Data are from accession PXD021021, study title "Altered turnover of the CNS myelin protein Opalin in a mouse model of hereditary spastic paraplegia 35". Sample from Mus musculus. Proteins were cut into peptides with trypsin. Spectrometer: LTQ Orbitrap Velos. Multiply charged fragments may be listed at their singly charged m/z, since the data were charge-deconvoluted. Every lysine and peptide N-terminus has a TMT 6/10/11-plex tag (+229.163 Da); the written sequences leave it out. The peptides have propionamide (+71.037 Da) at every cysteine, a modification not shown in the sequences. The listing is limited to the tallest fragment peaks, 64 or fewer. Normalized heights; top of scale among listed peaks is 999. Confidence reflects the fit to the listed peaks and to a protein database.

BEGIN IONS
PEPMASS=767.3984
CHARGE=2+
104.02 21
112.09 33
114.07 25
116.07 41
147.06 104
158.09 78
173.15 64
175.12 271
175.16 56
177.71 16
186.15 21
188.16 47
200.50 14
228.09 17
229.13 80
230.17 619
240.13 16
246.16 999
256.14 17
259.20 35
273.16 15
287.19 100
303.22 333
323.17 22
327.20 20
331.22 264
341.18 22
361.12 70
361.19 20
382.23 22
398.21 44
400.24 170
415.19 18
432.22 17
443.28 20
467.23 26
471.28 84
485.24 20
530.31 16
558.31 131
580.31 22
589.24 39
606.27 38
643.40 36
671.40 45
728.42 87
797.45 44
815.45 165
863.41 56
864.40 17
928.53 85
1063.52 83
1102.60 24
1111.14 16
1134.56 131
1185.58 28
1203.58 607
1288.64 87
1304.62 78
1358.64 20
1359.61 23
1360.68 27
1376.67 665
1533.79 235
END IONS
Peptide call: TS(-18.01)ASIGSLCADAR [strong]
Modified residues: dehydration on S2; Error: +0.2 ppm; Intensity explained: 75%; Backbone bonds with an ion: 12 of 12; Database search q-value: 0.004; From protein: Myelin proteolipid protein (Plp1, P60202); Position in protein: 193-205; Organism: Mus musculus; Neutral mass: 1532.782 Da
Peak assignments: 175.12 y1, 246.16 y2, 361.19 y3, 432.22 y4, 606.27 y5, 863.41 y8, 1063.52 y10, 1134.56 y11, 1203.58 y12, 331.22 b1, 400.24 b2, 471.28 b3, 558.31 b4, 671.40 b5, 728.42 b6, 815.45 b7, 928.53 b8, 1288.64 b11, 158.09 y1-NH3, 229.13 y2-NH3, 415.19 y4-NH3, 589.24 y5-NH3, 1185.58 y12-H2O, 382.23 b2-H2O, 797.45 b7-H2O, 303.22 a1, 443.28 a3, 643.40 a5, 1533.79 precursor, 361.12 internal CAD, 112.09 immonium R-NH3, 230.17 intact tag